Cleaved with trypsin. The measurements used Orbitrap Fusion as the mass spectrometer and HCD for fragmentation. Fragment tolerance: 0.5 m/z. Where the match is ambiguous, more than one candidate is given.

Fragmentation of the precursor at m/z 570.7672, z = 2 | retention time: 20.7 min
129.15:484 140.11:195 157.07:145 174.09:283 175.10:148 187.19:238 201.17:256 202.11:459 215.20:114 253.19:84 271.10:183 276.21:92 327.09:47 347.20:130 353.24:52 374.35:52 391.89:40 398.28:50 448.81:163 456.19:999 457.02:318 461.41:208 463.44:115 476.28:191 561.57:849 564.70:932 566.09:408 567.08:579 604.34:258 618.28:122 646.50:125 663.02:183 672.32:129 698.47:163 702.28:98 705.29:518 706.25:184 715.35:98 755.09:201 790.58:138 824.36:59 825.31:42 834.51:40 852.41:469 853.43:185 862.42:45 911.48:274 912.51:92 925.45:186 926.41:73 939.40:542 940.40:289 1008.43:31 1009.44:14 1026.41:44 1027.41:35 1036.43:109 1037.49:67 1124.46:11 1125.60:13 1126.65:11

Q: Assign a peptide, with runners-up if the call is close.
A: NSSFTQEATR
Assignment confidence: 99%

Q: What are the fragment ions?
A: 157.07 = y1-H2O | 174.09 = a2 | 175.10 = y1 | 202.11 = b2 | 271.10 = b3-H2O | 276.21 = y2 | 347.20 = y3 | 353.24 = y6^2 | 461.41 = y8-H2O^2 | 476.28 = y4 | 561.57 = parent-H2O^2 | 604.34 = y5 | 705.29 = y6 | 706.25 = y6 iso1 | 834.51 = y7-H2O | 852.41 = y7 | 853.43 = y7 iso1 | 939.40 = y8 | 940.40 = y8 iso1 | 1008.43 = y9-H2O | 1026.41 = y9 | 1027.41 = y9 iso1

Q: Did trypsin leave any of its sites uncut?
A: No site was missed.

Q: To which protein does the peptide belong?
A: Tyrosine-protein phosphatase non-receptor type 4 (Ptpn4, Q9WU22), residues 401 to 410.

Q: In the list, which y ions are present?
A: y1, y2, y3, y4, y5, y6, y7, y8 and y9.